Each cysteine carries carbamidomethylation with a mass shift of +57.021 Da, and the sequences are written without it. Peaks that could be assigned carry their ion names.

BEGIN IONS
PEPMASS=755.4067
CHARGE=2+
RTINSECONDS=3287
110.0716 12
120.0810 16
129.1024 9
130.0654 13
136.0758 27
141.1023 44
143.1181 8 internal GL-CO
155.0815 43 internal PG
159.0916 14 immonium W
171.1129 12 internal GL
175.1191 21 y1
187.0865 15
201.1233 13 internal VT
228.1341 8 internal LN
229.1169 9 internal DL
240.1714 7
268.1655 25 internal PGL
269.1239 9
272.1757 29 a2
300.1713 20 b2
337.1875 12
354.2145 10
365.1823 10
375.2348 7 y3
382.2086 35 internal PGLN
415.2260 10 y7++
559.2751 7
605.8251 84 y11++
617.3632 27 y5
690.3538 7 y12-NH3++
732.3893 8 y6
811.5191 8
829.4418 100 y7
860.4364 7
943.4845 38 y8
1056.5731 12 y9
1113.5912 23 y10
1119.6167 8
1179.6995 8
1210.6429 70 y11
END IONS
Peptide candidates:
  LWPGLNPDLEVTR 0.99
PTMs: none
Precursor error: +0.1 ppm
Share of listed intensity explained: 74%
Backbone bonds with an ion: 9 of 12
Neutral mass: 1508.799 Da

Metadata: The sample was obtained from Frankia alni ACN14a. Experimental condition: strain: ACN14a. Digest: trypsin. Recorded on Q Exactive.